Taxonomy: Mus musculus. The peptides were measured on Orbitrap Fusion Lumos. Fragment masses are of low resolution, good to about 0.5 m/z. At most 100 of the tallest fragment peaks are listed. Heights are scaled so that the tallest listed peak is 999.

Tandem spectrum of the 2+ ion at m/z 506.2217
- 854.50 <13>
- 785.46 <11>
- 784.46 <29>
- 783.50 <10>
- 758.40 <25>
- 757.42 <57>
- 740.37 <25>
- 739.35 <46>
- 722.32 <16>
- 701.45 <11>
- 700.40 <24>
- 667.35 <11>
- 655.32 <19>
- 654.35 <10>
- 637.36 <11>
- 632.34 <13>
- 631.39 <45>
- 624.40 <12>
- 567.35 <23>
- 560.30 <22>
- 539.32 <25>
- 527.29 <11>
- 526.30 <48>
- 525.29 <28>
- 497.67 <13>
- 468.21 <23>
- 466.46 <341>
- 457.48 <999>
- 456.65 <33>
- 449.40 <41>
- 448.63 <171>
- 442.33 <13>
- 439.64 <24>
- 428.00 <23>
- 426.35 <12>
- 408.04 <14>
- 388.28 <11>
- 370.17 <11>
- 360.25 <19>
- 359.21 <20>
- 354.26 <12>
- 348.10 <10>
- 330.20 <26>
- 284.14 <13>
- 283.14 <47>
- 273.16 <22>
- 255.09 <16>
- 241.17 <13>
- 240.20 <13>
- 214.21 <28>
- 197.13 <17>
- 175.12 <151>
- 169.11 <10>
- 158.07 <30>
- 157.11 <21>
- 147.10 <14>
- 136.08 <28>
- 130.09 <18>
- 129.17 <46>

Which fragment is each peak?
175.12 y1 +R; 560.30 y6; 631.39 y7 +A; 214.21 b2 +RG; 157.11 y1-H2O; 158.07 y1-NH3; 273.16 y2-NH3; 330.20 y3-NH3; 700.40 y8-H3PO4; 757.42 y9-H3PO4; 283.14 b3-H3PO4; 354.26 b4-H3PO4; 468.21 b6-H3PO4; 567.35 b7-H3PO4; 624.40 b8-H3PO4; 739.35 b9-H3PO4; 129.17 a1; 457.48 precursor-H3PO4++; 632.34 y7 isotope; 701.45 y8-H3PO4 isotope; 740.37 b9-H3PO4 isotope; 758.40 y9-H3PO4 isotope

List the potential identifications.
RGS[+79.9663]AGGVGDR, 0.99

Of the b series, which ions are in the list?
b2.

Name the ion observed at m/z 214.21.
Peak at m/z 214.21, assigned b2: the first 2 residues (RG), charge 1+.